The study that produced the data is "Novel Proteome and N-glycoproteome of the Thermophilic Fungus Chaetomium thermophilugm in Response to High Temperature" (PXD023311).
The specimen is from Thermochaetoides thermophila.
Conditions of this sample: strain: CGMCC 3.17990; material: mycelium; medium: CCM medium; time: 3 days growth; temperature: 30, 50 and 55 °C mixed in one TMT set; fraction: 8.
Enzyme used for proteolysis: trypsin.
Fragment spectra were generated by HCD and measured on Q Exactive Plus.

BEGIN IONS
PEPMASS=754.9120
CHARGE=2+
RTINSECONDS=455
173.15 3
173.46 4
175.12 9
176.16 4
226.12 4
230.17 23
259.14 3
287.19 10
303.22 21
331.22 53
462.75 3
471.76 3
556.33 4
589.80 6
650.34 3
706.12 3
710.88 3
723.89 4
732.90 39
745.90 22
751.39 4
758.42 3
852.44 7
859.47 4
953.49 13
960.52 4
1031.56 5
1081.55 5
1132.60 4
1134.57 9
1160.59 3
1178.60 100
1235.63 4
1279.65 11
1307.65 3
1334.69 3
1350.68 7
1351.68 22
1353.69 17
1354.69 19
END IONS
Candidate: [+229.1629]-TPQTTTTATTTR (prob. 90%)
Elemental formula: C59[13C]4H110N17[15N]O24 | Theoretical neutral mass: 1507.8045 Da | Error: +3.3 ppm | Bond coverage: 10 of 11 | Protein: Uncharacterized protein (CTHT_0026480, G0S6J9) | Location: 342-353 | Species: Chaetomium thermophilum | Observed mass: 1507.809 Da
Ions assigned:
y(1)	175.12
int PQ	226.12
cleaved tag	230.17
y(2)-17	259.14
a(1)	303.22
b(1)	331.22
b(3)	556.33
y(11)^2	589.80
y(6)	650.34
precursor-18^2	745.90
y(7)	751.39
b(5)	758.42
y(8)	852.44
b(6)	859.47
y(9)	953.49
b(7)	960.52
b(8)	1031.56
y(10)	1081.55
b(9)	1132.60
y(11)-18	1160.59
y(11)	1178.60
b(11)	1334.69